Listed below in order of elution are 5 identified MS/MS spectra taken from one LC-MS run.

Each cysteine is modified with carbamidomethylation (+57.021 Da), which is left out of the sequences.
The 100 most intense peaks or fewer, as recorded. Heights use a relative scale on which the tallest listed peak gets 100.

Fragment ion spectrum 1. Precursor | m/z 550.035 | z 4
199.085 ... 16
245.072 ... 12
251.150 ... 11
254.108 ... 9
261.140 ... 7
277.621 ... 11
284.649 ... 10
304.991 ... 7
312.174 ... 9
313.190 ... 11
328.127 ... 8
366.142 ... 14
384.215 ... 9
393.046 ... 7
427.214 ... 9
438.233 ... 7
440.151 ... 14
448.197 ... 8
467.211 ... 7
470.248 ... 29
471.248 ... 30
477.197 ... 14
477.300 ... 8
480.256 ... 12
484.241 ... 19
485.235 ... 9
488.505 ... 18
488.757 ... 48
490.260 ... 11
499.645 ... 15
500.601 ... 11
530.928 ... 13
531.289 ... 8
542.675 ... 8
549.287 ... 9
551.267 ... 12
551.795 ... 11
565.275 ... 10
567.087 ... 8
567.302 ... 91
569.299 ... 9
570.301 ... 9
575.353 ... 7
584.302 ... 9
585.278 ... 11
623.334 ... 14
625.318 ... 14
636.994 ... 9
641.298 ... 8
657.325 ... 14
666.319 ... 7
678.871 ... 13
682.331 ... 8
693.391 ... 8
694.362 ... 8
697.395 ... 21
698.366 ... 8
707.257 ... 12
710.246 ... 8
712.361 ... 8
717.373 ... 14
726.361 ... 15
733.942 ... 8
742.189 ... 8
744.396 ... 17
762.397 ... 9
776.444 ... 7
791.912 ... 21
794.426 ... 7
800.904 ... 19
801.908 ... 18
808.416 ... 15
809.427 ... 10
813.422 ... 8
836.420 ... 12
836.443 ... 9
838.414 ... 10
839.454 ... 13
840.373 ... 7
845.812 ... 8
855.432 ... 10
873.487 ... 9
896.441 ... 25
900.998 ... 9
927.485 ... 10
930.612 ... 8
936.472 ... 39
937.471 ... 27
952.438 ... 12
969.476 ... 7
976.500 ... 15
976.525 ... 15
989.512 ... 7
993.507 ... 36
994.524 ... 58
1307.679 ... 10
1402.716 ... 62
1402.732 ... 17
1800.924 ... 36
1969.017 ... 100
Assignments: y(2) 312.174, y(4) 470.248, b(5) 484.241, y(5) 567.302, y(12) 2+ 678.871, y(6) 682.331, b(7) 712.361, y(14)-H2O 2+ 791.912, y(14) 2+ 800.904, b(16)-H2O 2+ 855.432, y(8) 896.441, y(17)-H2O 2+ 927.485, y(17) 2+ 936.472, y(9)-NH3 976.500, y(9) 993.507, b(13) 1402.716, y(16) 1800.924, y(18) 1969.017
Potential peptides: {"VEPASLDQ[Deamidated]LLHPTIDPSAHR": "95%"}
Elemental formula: C96H153N27O32
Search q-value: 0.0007
Source protein: Pyruvate, phosphate dikinase (CCNA_01538, A0A0H3C7L8)

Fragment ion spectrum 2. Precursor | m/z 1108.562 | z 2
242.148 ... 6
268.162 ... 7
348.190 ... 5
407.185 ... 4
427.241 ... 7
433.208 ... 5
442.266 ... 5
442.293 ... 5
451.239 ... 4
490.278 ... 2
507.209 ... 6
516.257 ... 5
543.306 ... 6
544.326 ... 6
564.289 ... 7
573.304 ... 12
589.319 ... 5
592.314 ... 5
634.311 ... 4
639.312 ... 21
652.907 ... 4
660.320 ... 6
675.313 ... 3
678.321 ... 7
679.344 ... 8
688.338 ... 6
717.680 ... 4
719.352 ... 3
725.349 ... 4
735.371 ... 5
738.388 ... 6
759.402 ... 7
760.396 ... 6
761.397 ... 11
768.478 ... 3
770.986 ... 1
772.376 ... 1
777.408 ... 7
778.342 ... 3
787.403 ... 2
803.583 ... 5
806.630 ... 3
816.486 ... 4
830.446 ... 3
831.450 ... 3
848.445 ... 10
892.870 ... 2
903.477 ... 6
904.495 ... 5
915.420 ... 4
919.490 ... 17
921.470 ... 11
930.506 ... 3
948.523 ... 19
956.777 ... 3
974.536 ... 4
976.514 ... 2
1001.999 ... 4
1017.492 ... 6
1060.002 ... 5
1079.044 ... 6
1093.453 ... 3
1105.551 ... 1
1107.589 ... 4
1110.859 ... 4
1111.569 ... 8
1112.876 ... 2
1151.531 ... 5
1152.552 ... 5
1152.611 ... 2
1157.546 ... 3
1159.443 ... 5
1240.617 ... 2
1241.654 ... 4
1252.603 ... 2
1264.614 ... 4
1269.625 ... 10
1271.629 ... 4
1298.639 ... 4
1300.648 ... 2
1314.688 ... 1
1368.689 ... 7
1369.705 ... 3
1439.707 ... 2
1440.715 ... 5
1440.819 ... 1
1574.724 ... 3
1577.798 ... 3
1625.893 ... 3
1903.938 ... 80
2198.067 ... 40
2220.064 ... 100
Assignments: int(VAA) 242.148, b(3)-H2O 268.162, int(PIVPH) 544.326, b(6)-H2O 573.304, y(6) 639.312, y(7) 738.388, b(8)-H2O 759.402, b(8) 777.408, b(9)-H2O 830.446, b(9)-H2O isotope 831.450, b(9) 848.445, b(10) 919.490, y(18)-H2O 2+ 921.470, y(9)-H2O 930.506, y(9) 948.523, b(11) 976.514, b(12) 1105.551, y(10) 1111.569, y(11) 1240.617, y(13) 1368.689, y(14) 1439.707, b(16) 1577.798
Potential peptides: {"LTAAYASVAAGEYPIVPHGVTE": "90%"}
Elemental formula: C101H154N24O32
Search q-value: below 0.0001
Source protein: Multimodular transpeptidase-transglycosylase PBP 1A (pbp1A, A0A0H3C701)
Specificity: one end was not made by the enzyme

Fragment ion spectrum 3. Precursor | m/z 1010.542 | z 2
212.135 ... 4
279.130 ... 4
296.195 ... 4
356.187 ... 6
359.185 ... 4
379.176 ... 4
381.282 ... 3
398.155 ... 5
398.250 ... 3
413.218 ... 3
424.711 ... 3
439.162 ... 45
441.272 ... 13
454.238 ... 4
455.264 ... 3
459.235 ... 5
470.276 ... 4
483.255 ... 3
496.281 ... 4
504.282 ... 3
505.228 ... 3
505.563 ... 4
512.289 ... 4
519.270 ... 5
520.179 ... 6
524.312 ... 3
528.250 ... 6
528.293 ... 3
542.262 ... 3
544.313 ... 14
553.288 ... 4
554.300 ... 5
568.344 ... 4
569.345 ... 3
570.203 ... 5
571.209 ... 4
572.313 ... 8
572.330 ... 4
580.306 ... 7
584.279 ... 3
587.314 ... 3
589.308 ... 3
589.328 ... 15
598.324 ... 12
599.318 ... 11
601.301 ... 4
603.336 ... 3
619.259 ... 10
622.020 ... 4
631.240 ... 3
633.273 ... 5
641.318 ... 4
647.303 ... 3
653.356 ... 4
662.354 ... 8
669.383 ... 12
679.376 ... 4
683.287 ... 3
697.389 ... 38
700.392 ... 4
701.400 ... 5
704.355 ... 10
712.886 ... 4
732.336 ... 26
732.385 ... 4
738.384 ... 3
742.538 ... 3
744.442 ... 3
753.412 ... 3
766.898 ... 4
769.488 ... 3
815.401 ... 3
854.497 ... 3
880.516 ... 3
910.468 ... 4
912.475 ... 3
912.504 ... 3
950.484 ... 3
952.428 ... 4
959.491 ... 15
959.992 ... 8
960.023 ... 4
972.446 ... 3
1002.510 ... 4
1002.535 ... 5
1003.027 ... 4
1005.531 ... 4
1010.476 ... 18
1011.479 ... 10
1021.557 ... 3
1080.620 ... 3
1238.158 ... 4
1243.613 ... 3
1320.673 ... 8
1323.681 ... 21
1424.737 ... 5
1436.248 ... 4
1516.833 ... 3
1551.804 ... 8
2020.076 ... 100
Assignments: b(5) 356.187, y(4) 504.282, b(7)-H2O 580.306, b(7) 598.324, y(5) 603.336, y(12)-H2O 2+ 653.356, y(12) 2+ 662.354, b(8)-H2O 679.376, b(8) 697.389, y(6) 700.392, y(8) 912.475, b(11) 1021.557, b(14) 1320.673, y(12) 1323.681, y(14) 1551.804
Potential peptides: {"AGVGAIEVPLNSPDPVESIR": "85%"}
Elemental formula: C88H146N24O30
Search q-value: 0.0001
Source protein: 2-dehydro-3-deoxy-6-phosphogalactonate aldolase (CCNA_00825, A0A0H3C6E0)
Specificity: one end was not made by the enzyme

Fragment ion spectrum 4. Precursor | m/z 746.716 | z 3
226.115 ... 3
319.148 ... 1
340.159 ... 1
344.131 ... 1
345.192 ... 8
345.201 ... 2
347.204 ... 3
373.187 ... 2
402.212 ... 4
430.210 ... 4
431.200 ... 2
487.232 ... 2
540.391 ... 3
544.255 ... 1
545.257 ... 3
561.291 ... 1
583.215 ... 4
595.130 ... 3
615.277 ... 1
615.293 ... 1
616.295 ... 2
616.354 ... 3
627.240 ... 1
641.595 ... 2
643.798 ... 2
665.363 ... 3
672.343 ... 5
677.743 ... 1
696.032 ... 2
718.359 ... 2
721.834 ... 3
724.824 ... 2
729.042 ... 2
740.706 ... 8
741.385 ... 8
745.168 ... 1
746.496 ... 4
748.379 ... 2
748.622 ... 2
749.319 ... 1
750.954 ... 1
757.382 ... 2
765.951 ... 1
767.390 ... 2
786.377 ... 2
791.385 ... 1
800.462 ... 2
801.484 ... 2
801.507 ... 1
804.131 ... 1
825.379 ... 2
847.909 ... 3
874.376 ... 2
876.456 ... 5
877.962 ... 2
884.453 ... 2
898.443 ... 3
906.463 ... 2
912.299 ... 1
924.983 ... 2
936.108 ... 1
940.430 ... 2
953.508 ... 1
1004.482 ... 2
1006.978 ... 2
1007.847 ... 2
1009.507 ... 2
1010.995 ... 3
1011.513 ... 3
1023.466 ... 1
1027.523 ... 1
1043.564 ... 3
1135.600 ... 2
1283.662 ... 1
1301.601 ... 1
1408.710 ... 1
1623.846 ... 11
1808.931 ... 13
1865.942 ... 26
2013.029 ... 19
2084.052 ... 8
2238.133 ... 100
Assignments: b(3) 226.115, a(4) 345.192, b(4) 373.187, a(5) 402.212, b(5) 430.210, b(6) 487.232, b(7) 544.255, b(8) 615.293, y(6) 616.354, y(14)-H2O 2+ 718.359, p-H2O 3+ 740.706, b(10)-H2O 767.390, y(18) 2+ 876.456, b(11) 884.453, y(20)-NH3 2+ 924.983, b(22) 2+ 1010.995, y(12) 1283.662, b(15) 1301.601, y(16) 1623.846, y(19) 1808.931, y(20) 1865.942, y(21) 2013.029, y(22) 2084.052, p 2238.133
Potential peptides: {"GPAFGGGAGLVAACDHALALVDAK": "90%"}
Elemental formula: C98H156N28O30S
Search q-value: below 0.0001
Source protein: Methylglutaconyl-CoA hydratase (CCNA_02251, A0A0H3CA75)
Specificity: one end was not made by the enzyme

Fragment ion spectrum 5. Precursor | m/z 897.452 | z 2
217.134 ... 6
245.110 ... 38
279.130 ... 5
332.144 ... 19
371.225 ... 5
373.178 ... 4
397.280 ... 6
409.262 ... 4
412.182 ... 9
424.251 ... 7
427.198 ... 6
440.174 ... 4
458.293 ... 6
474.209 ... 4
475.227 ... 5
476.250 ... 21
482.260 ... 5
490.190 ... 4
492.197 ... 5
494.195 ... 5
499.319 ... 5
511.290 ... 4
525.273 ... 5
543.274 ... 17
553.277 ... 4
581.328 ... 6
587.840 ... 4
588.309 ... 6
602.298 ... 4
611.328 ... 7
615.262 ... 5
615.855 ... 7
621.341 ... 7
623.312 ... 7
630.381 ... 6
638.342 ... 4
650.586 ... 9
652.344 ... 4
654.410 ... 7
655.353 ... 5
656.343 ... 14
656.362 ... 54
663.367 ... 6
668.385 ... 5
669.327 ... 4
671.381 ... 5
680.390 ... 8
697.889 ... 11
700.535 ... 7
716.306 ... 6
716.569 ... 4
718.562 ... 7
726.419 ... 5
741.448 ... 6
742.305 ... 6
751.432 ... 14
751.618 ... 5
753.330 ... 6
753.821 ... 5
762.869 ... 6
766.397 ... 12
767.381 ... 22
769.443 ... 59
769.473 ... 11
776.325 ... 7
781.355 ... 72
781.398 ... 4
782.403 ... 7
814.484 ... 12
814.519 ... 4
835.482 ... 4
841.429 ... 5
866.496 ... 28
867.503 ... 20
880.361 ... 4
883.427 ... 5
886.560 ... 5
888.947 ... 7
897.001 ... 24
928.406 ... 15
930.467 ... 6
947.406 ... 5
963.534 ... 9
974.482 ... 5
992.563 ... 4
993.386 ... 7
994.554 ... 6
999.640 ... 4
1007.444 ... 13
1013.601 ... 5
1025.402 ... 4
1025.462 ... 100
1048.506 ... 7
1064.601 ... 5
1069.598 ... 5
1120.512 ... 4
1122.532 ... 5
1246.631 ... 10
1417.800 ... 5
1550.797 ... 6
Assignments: y(2) 245.110, y(3) 332.144, b(4) 373.178, int(GLIL) 397.280, b(5)-H2O 412.182, b(6)-H2O 525.273, b(6) 543.274, b(7)-H2O 638.342, b(7) 656.362, y(6)-H2O 716.306, a(8) 741.448, b(8)-H2O 751.432, b(8) 769.443, b(9) 866.496, b(9) isotope 867.503, p-NH3 2+ 888.947, y(8) 928.406, b(10) 963.534, y(9)-H2O 1007.444, y(9) 1025.462, y(10)-H2O 1120.512
Potential peptides: {"TGVDGLILPPPLCESPE": "99%"}
Elemental formula: C79H128N18O27S
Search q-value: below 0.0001
Source protein: Transcriptional regulator xylR (xylR, A0A0H3CCI6)
Specificity: one end was not made by the enzyme

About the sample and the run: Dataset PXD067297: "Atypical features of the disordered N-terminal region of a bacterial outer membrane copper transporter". Sample from Caulobacter vibrioides NA1000. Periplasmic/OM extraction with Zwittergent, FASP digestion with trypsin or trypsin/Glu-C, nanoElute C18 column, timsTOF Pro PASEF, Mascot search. Recorded for this sample: strain: NA1000; medium: PYE. Digestion: trypsin. Analysis was carried out on timsTOF Pro.